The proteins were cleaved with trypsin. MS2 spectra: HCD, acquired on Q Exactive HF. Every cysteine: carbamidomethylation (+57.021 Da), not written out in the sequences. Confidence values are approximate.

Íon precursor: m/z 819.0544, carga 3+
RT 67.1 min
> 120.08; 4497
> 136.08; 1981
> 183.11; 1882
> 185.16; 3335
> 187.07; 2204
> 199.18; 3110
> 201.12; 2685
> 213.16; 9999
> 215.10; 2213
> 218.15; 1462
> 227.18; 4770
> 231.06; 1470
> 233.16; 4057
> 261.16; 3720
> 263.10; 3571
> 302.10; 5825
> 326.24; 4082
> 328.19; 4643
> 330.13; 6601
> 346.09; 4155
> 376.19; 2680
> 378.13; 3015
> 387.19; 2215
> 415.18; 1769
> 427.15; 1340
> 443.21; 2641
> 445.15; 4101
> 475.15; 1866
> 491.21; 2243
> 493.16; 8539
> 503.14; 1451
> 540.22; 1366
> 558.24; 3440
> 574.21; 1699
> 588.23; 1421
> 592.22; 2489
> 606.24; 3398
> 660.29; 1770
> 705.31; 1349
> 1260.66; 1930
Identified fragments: {"1260.66": "y12", "187.07": "b2 +GE", "302.10": "b3 +D", "415.18": "b4 +I", "387.19": "a4", "120.08": "Imm-F"}
Best candidate: GEDIIDFSM[Oxidation]GNPDGATPPHIVEK (tentative, 60%)
Observed mass: 2454.141 Da